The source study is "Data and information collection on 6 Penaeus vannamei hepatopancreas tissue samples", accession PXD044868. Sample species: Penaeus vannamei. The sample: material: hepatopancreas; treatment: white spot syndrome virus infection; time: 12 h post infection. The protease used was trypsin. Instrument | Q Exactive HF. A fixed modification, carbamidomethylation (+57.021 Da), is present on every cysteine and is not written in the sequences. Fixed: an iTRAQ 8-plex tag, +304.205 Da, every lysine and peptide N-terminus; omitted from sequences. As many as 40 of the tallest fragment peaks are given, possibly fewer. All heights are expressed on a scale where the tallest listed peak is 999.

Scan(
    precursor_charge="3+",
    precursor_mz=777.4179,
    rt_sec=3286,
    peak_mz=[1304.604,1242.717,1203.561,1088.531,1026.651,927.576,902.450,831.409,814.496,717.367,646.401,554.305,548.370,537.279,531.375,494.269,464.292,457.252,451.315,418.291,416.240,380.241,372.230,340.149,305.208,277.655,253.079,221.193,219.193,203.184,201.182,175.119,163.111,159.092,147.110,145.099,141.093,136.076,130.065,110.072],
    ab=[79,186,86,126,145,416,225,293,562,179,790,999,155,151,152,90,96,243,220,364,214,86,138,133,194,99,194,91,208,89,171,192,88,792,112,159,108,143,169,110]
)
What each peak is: y1 +R 175.119; y4 +PGQ 457.252; y5 +P 554.305; y5(2+) 277.655; y6 +Y 717.367; y7 +N 831.409; y8 +A 902.450; y9 +W 1088.531; y10 +D 1203.561; y11 +T 1304.604; b1 +I 418.291; b2 +L 531.375; b3 +D 646.401; b5 +PA 814.496; b6 +L 927.576; b7 +V 1026.651; b9 +TD 1242.717; y5-17 537.279; immonium Y 136.076; immonium W 159.092
Top candidate: ILDPALVTDWANYPPGQR, almost certain, 99%
Theoretical neutral mass: 2329.2373 Da
Explained intensity: 69%
Cleavages seen: 14 of 17
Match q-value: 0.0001
Source protein: Alpha glucosidase (C7M84_014136, A0A423SUA5)
Position in protein: 353-370
Taxon: Penaeus vannamei
Precursor neutral mass: 2329.232 Da
Cleavage: one end was not made by the enzyme